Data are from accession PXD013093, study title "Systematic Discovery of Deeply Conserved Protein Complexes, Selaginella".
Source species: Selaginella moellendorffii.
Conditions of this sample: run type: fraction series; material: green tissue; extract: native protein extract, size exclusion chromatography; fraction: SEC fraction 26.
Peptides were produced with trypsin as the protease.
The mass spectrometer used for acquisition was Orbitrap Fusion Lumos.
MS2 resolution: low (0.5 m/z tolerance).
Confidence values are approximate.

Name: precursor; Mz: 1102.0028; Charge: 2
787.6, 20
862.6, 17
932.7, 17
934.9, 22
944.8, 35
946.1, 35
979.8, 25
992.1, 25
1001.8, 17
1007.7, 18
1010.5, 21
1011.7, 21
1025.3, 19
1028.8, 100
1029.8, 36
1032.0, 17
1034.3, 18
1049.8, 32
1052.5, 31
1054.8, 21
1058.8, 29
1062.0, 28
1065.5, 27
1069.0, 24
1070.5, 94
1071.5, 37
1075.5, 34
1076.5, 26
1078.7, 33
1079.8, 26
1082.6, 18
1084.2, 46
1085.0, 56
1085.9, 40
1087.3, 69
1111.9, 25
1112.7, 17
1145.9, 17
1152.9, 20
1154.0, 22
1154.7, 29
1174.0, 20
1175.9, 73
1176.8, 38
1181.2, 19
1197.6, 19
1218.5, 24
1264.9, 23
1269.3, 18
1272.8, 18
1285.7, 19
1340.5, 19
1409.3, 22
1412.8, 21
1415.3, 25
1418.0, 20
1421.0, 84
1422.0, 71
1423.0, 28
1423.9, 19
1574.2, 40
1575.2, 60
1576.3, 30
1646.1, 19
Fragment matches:
| m/z | ion |
|---|---|
| 1028.8 | b10 |
| 1175.9 | y11 |
| 1176.8 | y11 isotope |
| 1029.8 | b10 isotope |
| 1078.7 | y10 |
| 1079.8 | y10 isotope |
| 979.8 | y9 |
| 1011.7 | b10-NH3 |
| 1010.5 | b10-H2O |
| 1646.1 | y16 |
| 1272.8 | y12-H2O |
ID: AHFDSPSGNDPVALDLESM(+15.99)GK - tentative